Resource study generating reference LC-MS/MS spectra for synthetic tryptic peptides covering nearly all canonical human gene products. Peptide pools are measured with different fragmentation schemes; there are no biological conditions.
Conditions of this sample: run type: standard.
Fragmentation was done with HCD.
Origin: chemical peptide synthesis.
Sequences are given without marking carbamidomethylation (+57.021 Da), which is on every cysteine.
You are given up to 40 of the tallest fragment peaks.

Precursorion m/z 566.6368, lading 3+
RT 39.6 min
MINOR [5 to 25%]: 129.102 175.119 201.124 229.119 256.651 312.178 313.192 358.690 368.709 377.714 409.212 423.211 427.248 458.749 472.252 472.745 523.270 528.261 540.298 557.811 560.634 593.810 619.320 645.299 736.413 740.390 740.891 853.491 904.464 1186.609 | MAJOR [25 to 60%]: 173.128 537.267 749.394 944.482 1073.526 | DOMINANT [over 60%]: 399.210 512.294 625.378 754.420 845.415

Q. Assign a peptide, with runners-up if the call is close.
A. SLDRFPEVELLSHR [very strong, 99%]

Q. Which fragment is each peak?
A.
m/z 175.119: y(1)+
m/z 312.178: y(2)+
m/z 399.210: y(3)+
m/z 512.294: y(4)+
m/z 256.651: y(4)++
m/z 625.378: y(5)+
m/z 313.192: y(5)++
m/z 754.420: y(6)+
m/z 377.714: y(6)++
m/z 853.491: y(7)+
m/z 427.248: y(7)++
m/z 540.298: y(9)++
m/z 749.394: y(12)++
m/z 201.124: b(2)+
m/z 472.252: b(4)+
m/z 619.320: b(5)+
m/z 358.690: b(6)++
m/z 845.415: b(7)+
m/z 423.211: b(7)++
m/z 944.482: b(8)+
m/z 472.745: b(8)++
m/z 1073.526: b(9)+
m/z 537.267: b(9)++
m/z 1186.609: b(10)+
m/z 593.810: b(10)++
m/z 736.413: y(6)-H2O+
m/z 368.709: y(6)-H2O++
m/z 740.390: y(12)-H2O++
m/z 528.261: b(9)-H2O++
m/z 173.128: a(2)+
m/z 560.634: precursor-H2O+++
m/z 229.119: internal LD
m/z 740.891: y(12)-H2O++ M+1

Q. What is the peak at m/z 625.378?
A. m/z 625.378 represents y(5)+, namely the last 5 residues (LLSHR), charge 1+.

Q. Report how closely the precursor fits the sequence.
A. Referenced to the computed m/z of 566.6372, the error is -0.6 ppm.